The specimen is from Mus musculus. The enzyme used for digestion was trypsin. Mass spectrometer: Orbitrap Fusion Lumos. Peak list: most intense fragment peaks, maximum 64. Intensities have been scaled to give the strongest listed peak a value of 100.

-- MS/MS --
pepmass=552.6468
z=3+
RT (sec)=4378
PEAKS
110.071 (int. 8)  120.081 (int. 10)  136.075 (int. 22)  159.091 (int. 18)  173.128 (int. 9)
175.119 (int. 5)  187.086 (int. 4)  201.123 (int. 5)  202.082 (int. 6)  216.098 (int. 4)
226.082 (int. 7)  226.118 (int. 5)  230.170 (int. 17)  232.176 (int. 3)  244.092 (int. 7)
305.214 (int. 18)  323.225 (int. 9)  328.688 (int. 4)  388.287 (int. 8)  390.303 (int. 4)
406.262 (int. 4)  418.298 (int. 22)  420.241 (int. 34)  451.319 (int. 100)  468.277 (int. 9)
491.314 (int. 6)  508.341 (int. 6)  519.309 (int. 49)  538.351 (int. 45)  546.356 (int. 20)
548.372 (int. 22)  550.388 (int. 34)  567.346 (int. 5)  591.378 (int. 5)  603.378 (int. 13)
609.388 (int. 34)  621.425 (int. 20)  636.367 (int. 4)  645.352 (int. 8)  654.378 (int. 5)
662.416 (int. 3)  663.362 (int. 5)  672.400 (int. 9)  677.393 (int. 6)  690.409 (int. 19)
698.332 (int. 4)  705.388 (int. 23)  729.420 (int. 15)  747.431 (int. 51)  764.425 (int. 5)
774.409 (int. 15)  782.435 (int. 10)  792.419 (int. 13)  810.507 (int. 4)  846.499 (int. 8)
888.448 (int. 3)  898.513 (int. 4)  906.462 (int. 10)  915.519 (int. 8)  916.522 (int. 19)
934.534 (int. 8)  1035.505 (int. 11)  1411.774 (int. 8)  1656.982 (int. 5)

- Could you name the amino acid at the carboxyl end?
  Lysine (K)

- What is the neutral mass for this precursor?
  It is 1654.919 Da, since (m/z − 1.00728) × 3 gives that value.

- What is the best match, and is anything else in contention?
  [TMTpro]-DVWSNEAVK[TMTpro] (confident, 99%)

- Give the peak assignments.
  159.091 (imm(W)); 202.082 (int. SN); 216.098 (int. NE-CO); 226.082 (int. NE-H2O); 244.092 (int. NE); 305.214 (cleaved tag); 420.241 (b1); 451.319 (y1); 491.314 (a2); 519.309 (b2); 550.388 (y2); 621.425 (y3); 677.393 (a3); 705.388 (b3); 764.425 (a4); 774.409 (b4-H2O); 792.419 (b4); 846.499 (y5-H2O); 888.448 (b5-H2O); 906.462 (b5); 1035.505 (b6)
Further peaks fit a co-eluting peptide: [TMTpro]-LQGSGVSLASK[TMTpro] (3+), giving 538.351 (y2); 546.356 (b2); 603.378 (b3); 609.388 (y3); 690.409 (b4); 747.431 (b5)